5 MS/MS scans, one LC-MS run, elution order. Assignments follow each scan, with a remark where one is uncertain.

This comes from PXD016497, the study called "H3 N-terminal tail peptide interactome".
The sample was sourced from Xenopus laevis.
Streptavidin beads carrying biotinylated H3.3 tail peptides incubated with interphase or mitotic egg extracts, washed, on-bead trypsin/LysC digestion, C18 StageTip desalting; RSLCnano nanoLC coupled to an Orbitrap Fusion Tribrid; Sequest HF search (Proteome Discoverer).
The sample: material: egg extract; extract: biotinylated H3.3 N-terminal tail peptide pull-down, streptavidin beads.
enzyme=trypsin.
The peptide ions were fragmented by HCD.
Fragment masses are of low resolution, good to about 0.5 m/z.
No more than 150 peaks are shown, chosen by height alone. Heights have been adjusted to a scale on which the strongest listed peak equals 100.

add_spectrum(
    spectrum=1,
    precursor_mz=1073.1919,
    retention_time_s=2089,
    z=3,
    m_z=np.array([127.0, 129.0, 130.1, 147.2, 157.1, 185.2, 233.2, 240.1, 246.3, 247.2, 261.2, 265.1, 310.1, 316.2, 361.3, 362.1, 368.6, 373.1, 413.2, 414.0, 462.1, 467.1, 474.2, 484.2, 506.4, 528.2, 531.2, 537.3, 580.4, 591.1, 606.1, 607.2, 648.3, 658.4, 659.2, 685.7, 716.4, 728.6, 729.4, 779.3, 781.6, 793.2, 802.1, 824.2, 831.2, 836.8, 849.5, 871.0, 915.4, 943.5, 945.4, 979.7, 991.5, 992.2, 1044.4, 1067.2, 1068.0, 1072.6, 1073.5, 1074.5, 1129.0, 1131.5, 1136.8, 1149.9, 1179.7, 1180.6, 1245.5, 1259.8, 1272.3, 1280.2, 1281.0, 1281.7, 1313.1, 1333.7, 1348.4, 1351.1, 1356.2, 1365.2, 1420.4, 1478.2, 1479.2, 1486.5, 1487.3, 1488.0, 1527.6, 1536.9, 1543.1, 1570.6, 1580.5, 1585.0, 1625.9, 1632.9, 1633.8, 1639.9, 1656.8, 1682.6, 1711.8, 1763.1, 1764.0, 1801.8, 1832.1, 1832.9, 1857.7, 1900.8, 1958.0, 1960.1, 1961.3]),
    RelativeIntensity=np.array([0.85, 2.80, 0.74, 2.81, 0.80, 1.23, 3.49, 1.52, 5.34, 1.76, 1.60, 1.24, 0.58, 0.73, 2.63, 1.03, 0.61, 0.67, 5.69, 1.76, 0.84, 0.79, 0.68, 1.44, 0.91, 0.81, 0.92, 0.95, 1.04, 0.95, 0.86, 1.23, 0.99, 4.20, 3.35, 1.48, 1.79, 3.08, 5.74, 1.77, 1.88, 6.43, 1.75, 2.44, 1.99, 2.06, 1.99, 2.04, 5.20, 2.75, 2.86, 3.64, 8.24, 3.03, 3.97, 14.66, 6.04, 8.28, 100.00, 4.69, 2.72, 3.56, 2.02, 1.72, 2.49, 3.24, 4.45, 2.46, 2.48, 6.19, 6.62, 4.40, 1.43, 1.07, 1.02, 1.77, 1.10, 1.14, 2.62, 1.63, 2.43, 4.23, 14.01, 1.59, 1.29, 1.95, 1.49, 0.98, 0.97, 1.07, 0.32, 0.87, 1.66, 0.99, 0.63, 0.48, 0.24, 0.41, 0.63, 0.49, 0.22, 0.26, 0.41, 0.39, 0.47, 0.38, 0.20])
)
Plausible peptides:
1. FLEKDESIRVTHESSAQEGQ[Deamidated]SEAPSIDVK 0.45
2. FLEKDESIRVTHESSAQ[Deamidated]EGQSEAPSIDVK 0.30
3. FLEKDESIRVTHESSAQEGQSEAPSIDVK at M+1 0.20
Identified fragments for the leading candidate: [(147.2, "y1"), (246.3, "y2"), (361.3, "y3"), (474.2, "y4"), (658.4, "y6"), (729.4, "y7"), (945.4, "y9"), (1131.5, "y11"), (1633.8, "y16"), (1351.1, "y25++"), (943.5, "y26+++"), (1479.2, "y27++"), (261.2, "b2"), (849.5, "b7"), (728.6, "b12++"), (1585.0, "b13"), (793.2, "b13++"), (836.8, "b14++"), (915.4, "b16++"), (1958.0, "b17"), (979.7, "b17++"), (1044.4, "b18++"), (1180.6, "b21++"), (1245.5, "b22++"), (1281.0, "b23++"), (1486.5, "b27++"), (991.5, "b27+++"), (129.0, "y1-H2O"), (871.0, "b15-H2O++"), (233.2, "a2"), (1067.2, "prec-H2O+++")]

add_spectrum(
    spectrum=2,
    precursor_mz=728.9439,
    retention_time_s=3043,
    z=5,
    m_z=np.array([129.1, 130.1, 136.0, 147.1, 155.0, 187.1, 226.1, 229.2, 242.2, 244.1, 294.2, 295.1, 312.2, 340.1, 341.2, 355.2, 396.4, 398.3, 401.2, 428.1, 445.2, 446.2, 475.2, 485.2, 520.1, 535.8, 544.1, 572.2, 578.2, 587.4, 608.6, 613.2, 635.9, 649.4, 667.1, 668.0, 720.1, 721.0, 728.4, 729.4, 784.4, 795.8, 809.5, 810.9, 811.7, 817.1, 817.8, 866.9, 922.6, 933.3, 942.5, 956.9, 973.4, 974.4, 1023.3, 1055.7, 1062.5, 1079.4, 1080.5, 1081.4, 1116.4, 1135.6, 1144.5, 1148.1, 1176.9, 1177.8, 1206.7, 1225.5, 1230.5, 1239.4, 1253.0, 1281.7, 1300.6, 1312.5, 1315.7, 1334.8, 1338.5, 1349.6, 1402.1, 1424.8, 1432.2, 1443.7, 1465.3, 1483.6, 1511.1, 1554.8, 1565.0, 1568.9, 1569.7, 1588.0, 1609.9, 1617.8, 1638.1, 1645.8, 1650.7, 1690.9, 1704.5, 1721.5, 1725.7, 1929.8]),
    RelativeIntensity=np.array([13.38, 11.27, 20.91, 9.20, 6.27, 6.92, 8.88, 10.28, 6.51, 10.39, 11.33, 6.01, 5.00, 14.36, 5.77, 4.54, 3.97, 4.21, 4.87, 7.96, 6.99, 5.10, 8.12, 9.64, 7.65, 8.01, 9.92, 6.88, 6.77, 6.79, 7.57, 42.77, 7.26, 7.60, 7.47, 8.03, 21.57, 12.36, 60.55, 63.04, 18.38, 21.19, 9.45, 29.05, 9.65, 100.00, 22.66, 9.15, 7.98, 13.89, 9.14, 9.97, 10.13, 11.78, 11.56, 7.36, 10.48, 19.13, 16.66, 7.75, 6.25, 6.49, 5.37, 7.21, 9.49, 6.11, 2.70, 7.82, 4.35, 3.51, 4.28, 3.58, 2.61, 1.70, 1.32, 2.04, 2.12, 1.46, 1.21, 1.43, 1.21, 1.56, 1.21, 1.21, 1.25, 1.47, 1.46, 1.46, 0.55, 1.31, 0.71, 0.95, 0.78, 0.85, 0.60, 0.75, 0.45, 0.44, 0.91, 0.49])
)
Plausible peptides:
1. SGNADVYENEIPGGQYTNLHFQAHSM[Oxidation]GLGN[Deamidated]KFK 0.65
2. SGNADVYENEIPGGQ[Deamidated]YTNLHFQAHSM[Oxidation]GLGNKFK 0.05
3. something else 0.30
Identified fragments for the leading candidate: [(147.1, "y1"), (294.2, "y2"), (1135.6, "y10"), (1206.7, "y11"), (1334.8, "y12"), (668.0, "y12++"), (866.9, "y15++"), (974.4, "y17++"), (1055.7, "y18++"), (1148.1, "y20++"), (1176.9, "y21++"), (1225.5, "y22++"), (817.1, "y22+++"), (1281.7, "y23++"), (445.2, "b5"), (544.1, "b6"), (1079.4, "b10"), (129.1, "y1-H2O"), (242.2, "b3-NH3"), (312.2, "b4-H2O"), (428.1, "b5-NH3"), (933.3, "b9-NH3"), (1062.5, "b10-NH3"), (136.0, "Imm-Y")]

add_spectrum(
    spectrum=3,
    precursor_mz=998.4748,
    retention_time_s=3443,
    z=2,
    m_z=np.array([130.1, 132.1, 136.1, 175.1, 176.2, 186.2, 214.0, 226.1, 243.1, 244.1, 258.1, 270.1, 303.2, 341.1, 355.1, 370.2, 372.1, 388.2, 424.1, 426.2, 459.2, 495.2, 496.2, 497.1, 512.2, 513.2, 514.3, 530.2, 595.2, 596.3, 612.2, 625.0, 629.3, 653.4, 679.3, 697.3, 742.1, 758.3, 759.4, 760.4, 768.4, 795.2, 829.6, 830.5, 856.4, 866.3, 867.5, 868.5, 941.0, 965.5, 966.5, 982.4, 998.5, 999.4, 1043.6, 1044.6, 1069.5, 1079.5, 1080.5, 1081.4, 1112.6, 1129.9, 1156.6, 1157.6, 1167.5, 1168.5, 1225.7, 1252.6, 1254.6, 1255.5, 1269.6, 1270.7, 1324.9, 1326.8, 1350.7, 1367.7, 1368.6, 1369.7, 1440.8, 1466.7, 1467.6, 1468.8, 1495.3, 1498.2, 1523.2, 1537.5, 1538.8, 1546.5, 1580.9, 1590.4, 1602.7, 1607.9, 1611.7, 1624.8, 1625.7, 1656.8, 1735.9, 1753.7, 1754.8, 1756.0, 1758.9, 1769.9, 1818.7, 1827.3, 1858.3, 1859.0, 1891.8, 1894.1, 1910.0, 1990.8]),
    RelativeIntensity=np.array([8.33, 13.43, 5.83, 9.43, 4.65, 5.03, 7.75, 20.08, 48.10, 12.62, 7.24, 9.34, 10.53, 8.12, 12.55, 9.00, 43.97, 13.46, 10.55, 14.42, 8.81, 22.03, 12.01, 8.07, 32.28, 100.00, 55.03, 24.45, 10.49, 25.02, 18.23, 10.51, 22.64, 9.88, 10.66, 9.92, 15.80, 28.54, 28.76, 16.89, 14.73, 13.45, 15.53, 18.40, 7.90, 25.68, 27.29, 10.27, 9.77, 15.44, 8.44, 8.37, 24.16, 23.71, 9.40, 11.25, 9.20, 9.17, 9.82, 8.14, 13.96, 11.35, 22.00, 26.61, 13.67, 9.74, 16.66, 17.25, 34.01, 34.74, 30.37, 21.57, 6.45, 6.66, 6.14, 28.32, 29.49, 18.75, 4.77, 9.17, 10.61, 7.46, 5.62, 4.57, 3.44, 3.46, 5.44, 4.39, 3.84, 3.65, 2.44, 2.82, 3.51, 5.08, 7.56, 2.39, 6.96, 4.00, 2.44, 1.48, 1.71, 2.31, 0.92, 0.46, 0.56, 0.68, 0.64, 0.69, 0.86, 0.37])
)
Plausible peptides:
1. NQESAVLSSDVATT[Phospho]PLQR 0.90
2. NQESAVLSSDVAT[Phospho]TPLQR 0.05
PTMs: phosphorylation on T14 | Molecular formula: C79H135N24O34P | Theoretical neutral mass: 1994.9310 Da
Identified fragments for the leading candidate: [(175.1, "y1"), (303.2, "y2"), (513.2, "y4"), (795.2, "y6"), (866.3, "y7"), (965.5, "y8"), (1080.5, "y9"), (1167.5, "y10"), (1254.6, "y11"), (1367.7, "y12"), (1466.7, "y13"), (1624.8, "y15"), (1753.7, "y16"), (243.1, "b2"), (372.1, "b3"), (459.2, "b4"), (530.2, "b5"), (629.3, "b6"), (495.2, "y4-H2O"), (596.3, "y5-H3PO4"), (697.3, "y6-H3PO4"), (768.4, "y7-H3PO4"), (867.5, "y8-H3PO4"), (982.4, "y9-H3PO4"), (1069.5, "y10-H3PO4"), (1156.6, "y11-H3PO4"), (1269.6, "y12-H3PO4"), (1350.7, "y12-NH3"), (1368.6, "y13-H3PO4"), (1607.9, "y15-NH3"), (1735.9, "y16-H2O"), (226.1, "b2-NH3"), (355.1, "b3-NH3"), (512.2, "b5-H2O"), (612.2, "b6-NH3"), (868.5, "y8-H3PO4 isotope"), (966.5, "y8 isotope"), (1081.4, "y9 isotope"), (1168.5, "y10 isotope"), (1270.7, "y12-H3PO4 isotope"), (1369.7, "y13-H3PO4 isotope"), (1754.8, "y16 isotope")]

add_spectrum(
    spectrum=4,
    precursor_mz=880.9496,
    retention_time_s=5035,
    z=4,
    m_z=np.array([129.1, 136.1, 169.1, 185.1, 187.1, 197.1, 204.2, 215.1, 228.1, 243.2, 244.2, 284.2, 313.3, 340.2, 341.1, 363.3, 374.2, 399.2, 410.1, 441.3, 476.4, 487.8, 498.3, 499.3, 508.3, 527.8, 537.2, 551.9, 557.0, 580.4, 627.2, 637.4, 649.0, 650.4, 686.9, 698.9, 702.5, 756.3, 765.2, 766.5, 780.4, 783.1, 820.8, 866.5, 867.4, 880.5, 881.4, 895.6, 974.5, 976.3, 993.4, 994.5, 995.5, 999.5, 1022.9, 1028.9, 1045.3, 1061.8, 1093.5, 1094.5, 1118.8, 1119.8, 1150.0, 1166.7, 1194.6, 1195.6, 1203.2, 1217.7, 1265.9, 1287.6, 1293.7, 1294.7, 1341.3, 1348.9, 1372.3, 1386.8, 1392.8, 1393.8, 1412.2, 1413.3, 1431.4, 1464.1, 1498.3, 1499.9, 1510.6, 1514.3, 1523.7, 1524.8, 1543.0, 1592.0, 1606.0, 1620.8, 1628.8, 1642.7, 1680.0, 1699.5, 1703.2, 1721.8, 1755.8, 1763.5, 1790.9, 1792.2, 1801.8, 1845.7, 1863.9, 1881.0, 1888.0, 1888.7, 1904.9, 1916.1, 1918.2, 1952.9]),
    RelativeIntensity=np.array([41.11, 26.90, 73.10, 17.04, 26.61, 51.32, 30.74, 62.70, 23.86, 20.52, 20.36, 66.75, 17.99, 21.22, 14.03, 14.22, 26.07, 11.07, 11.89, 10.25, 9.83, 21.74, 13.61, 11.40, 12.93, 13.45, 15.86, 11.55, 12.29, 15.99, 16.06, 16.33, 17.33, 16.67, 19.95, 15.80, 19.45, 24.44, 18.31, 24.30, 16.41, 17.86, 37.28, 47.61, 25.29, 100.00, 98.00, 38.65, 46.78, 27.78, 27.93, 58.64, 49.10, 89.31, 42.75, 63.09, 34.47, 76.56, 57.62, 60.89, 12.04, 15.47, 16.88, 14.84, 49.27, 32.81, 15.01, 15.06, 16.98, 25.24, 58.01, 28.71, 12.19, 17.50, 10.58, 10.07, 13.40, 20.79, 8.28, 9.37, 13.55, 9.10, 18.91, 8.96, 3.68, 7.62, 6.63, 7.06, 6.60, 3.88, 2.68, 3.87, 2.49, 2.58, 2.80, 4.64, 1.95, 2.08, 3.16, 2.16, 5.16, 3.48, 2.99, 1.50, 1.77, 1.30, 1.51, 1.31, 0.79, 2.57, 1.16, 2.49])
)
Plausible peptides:
1. Q[Deamidated]LPVSPQNTVSVRCDEDKMVVTVQTDLYGIGK 0.99
PTMs: deamidation on Q1 | Molecular formula: C151H250N40O52S2 | Theoretical neutral mass: 3519.7589 Da
Identified fragments: [(204.2, "y2"), (374.2, "y4"), (537.2, "y5"), (650.4, "y6"), (866.5, "y8"), (994.5, "y9"), (1093.5, "y10"), (1194.6, "y11"), (1293.7, "y12"), (1392.8, "y13"), (1498.3, "y27++"), (243.2, "b2"), (340.2, "b3"), (999.5, "b18++"), (129.1, "y1-H2O"), (187.1, "y2-NH3"), (508.3, "b5-H2O"), (215.1, "a2"), (136.1, "Imm-Y"), (867.4, "y8 isotope"), (1195.6, "y11 isotope"), (1294.7, "y12 isotope")]

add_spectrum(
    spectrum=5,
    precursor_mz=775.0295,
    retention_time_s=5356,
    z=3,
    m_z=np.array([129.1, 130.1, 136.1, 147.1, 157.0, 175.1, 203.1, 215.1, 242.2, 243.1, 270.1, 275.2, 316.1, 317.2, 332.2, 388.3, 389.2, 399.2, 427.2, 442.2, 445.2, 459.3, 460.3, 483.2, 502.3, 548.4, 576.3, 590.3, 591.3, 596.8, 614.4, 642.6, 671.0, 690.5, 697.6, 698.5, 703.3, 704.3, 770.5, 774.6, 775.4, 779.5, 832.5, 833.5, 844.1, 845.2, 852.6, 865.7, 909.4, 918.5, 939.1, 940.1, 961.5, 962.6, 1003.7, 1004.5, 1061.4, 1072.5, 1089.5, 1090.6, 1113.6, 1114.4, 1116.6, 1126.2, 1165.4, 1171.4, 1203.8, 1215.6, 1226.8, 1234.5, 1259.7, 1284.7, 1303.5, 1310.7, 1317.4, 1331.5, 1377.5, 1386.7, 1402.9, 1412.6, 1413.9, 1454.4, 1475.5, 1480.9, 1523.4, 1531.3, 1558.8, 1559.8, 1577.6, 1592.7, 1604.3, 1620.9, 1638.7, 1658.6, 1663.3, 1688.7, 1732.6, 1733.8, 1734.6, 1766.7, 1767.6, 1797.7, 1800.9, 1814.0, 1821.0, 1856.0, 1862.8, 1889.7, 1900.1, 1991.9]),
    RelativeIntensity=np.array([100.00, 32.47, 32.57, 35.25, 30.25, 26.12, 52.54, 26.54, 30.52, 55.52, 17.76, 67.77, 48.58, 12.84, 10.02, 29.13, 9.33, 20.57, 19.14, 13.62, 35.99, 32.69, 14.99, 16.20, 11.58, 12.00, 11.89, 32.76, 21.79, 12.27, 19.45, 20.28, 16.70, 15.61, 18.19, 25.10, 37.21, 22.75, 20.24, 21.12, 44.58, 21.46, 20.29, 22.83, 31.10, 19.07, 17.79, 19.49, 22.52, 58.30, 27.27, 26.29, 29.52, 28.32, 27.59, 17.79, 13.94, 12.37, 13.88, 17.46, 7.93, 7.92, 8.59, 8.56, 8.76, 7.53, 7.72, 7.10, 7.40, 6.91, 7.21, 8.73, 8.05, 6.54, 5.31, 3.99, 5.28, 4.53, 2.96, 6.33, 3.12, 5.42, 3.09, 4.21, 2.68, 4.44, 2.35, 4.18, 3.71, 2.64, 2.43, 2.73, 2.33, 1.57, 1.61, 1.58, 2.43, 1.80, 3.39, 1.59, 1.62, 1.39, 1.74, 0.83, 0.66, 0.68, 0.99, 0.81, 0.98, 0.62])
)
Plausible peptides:
1. SDLEMQYETLQEELMALKK and an aluminium ion in place of three protons (+23.958 Da), position not fixed by the fragments 0.90
Identified fragments: [(147.1, "y1"), (275.2, "y2"), (388.3, "y3"), (459.3, "y4"), (590.3, "y5"), (703.3, "y6"), (832.5, "y7"), (961.5, "y8"), (1061.4, "y17++"), (203.1, "b2"), (316.1, "b3"), (445.2, "b4"), (576.3, "b5"), (1234.5, "b10"), (129.1, "y1-H2O"), (442.2, "y4-NH3"), (1072.5, "y9-NH3"), (427.2, "b4-H2O"), (175.1, "a2"), (1089.5, "y9 or b18++"), (136.1, "Imm-Y"), (389.2, "y3 isotope")]